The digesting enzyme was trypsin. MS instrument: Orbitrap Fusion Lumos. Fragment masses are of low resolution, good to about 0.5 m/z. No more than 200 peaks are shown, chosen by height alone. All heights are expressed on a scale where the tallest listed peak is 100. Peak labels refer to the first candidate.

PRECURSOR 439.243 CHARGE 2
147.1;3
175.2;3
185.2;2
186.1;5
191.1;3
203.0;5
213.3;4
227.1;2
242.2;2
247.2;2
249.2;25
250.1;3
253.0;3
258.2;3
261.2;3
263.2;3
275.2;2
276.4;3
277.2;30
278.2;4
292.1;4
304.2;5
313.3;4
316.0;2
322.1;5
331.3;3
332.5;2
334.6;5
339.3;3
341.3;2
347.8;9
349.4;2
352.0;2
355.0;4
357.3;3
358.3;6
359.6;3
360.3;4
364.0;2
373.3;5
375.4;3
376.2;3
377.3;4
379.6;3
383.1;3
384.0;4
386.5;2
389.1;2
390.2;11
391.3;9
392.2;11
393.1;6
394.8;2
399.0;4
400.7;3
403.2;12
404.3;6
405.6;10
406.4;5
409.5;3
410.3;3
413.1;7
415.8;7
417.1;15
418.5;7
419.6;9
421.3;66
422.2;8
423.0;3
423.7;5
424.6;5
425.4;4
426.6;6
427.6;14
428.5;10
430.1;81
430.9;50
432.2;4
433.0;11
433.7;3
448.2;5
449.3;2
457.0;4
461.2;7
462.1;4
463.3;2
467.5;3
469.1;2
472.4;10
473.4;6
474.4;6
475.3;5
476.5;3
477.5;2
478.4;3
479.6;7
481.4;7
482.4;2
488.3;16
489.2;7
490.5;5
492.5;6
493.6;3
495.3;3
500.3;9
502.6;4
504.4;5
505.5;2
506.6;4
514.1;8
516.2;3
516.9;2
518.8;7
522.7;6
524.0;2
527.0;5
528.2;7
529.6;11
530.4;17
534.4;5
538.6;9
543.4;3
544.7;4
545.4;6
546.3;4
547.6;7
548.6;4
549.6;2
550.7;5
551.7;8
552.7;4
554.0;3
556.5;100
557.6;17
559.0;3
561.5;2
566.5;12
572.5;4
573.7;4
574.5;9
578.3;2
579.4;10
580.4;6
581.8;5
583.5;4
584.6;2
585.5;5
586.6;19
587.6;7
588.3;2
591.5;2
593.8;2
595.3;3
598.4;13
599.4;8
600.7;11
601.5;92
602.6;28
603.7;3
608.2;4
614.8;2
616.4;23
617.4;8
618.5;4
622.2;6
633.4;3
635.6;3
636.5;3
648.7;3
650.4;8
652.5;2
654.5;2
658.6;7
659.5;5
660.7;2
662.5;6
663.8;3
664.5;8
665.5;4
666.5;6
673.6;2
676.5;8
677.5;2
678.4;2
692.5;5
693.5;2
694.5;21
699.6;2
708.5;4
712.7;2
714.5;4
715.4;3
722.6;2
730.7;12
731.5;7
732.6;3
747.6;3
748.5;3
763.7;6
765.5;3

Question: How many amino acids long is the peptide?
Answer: 7 residues in total.

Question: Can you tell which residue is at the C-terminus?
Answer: The residue is arginine (R).

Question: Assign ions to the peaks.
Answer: 175.2 = y1+, 249.2 = a2+, 277.2 = b2+, 304.2 = y2+, 430.1 = p-H2O++, 530.4 = y4+, 556.5 = b5-H2O+, 557.6 = b5-H2O+ 13C, 574.5 = b5+, 601.5 = y5+, 602.6 = y5+ 13C, 730.7 = y6+, 731.5 = y6+ 13C

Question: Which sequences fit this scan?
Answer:
- FEALLER, 0.90